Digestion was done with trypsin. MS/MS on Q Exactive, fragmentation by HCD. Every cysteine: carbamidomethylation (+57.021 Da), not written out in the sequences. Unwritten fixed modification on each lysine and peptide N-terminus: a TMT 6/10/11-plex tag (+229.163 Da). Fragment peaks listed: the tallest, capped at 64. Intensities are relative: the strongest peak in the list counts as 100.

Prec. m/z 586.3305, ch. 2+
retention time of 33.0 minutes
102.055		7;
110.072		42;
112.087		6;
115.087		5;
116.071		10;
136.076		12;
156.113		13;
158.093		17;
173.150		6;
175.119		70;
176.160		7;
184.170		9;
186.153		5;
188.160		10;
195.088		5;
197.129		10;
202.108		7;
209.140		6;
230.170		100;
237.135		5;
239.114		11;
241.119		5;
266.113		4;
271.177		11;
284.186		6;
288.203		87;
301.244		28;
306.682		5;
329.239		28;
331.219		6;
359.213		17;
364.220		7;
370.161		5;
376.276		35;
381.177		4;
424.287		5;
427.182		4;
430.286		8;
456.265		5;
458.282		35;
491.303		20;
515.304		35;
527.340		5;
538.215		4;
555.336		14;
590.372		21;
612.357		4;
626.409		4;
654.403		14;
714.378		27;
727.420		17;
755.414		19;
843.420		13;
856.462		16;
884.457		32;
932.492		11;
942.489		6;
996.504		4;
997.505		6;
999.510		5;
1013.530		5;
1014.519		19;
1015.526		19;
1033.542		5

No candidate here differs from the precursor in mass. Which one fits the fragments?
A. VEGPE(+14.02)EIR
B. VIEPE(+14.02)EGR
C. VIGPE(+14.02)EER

Best fit: A

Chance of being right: 85%
Next best: VEGPEE(+14.02)IR (prob. 5%)
Assigned peaks for the leading candidate:
175.119 y1
288.203 y2
714.378 y6
843.420 y7
329.239 b1
458.282 b2
515.304 b3
612.357 b4
755.414 b5
884.457 b6
158.093 y1-17
271.177 y2-17
301.244 a1
430.286 a2
727.420 a5
856.462 a6
241.119 int PE(+14.02)
370.161 int PE(+14.02)E
427.182 int EGPE(+14.02)
102.055 imm. E
112.087 imm. R-17
230.170 cleaved tag